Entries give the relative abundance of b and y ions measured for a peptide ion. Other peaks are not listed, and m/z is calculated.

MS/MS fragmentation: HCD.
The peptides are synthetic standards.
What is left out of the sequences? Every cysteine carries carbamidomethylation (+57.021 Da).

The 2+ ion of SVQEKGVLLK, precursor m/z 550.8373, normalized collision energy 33
147.113, 88.1 <y1>
187.108, 57.1 <b2>
260.197, 50.0 <y2>
315.166, 31.0 <b3>
373.281, 26.2 <y3>
444.209, 14.3 <b4>
457.787, 28.6 <y8^2>
472.349, 7.1 <y4>
507.321, 23.8 <y9^2>
529.371, 50.0 <y5>
572.304, 4.8 <b5>
629.325, 14.3 <b6>
657.466, 52.4 <y6>
728.394, 47.6 <b7>
786.508, 73.8 <y7>
841.478, 42.8 <b8>
914.567, 100.0 <y8>
954.562, 11.9 <b9>

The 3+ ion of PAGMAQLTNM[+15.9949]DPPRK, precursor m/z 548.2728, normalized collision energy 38
147.113, 3.0 <y1>
169.097, 8.0 <b2>
226.119, 12.0 <b3>
249.163, 21.0 <y4^2>
303.214, 3.0 <y2>
357.159, 8.0 <b4>
380.195, 1.0 <y6^2>
400.267, 16.0 <y3>
428.196, 11.0 <b5>
497.319, 100.0 <y4>
556.255, 16.0 <b6>
612.346, 3.0 <y5>
669.339, 3.0 <b7>
759.382, 3.0 <y6>
873.425, 4.0 <y7>
974.472, 3.0 <y8>
1087.556, 2.0 <y9>

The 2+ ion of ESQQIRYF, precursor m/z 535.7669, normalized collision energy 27
166.086, 96.0 <y1>
217.082, 6.0 <b2>
329.150, 60.0 <y2>
427.730, 8.0 <y6^2>
453.227, 7.0 <b7^2>
471.246, 6.0 <y7^2>
473.199, 7.0 <b4>
485.251, 100.0 <y3>
598.335, 67.0 <y4>
726.393, 68.0 <y5>
854.452, 22.0 <y6>
941.484, 7.0 <y7>